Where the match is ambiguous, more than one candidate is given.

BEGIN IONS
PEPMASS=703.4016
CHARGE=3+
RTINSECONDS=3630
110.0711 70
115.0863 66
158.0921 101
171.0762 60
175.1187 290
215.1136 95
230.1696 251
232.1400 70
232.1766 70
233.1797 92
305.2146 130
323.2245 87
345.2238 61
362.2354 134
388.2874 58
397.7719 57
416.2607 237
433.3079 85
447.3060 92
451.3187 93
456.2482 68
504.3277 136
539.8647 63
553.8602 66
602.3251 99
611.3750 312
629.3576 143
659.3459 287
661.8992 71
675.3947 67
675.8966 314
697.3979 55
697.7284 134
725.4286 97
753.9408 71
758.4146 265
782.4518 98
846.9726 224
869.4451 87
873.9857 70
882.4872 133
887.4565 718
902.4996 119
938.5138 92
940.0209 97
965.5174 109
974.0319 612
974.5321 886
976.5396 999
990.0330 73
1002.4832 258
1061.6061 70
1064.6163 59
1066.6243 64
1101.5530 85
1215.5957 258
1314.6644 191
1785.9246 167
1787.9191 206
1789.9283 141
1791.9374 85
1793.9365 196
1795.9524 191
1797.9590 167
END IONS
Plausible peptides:
* [TMTpro]-GK[TMTpro]VNVDEVGGEALGR (prob. 0.99)
Mods: a TMTpro tag on the N-terminus and a TMTpro tag on K2 | Calculated mass: 2107.1883 Da | Bond coverage: 14 of 14 | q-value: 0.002 | From protein: Hemoglobin subunit beta (HBB, P68871) | Organism: Homo sapiens | Measured neutral mass: 2107.183 Da | Termini: one end was not made by the enzyme
Ion assignments:
| m/z | ion |
|---|---|
| 887.46 | y9 |
| 675.90 | b7++ |
| 611.38 | b6++ |
| 175.12 | y1 |
| 659.35 | y7 |
| 758.41 | y8 |
| 1002.48 | y10 |
| 1215.60 | y12 |
| 416.26 | y4 |
| 846.97 | b11++ |
| 1314.66 | y13 |
| 504.33 | b4++ |
| 362.24 | b1 |
| 697.73 | prec-NH3+++ |
| 882.49 | b12++ |
| 305.21 | intact tag |
| 158.09 | y1-NH3 |
| 602.33 | y6 |
| 782.45 | b10++ |
| 725.43 | b8++ |
| 215.11 | y2-NH3 |
| 447.31 | b3++ |
| 869.45 | y9-H2O |
| 1101.55 | y11 |
| 753.94 | b9++ |
| 873.99 | y14++ |
| 232.14 | y2 |
| 553.86 | b5++ |
| 345.22 | y3 |
| 397.77 | b2++ |
| 697.40 | prec-H2O+++ |

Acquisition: The sample was prepared from Homo sapiens. Peptides were generated by digestion with trypsin. Data were collected with HCD fragmentation on Orbitrap Exploris 480.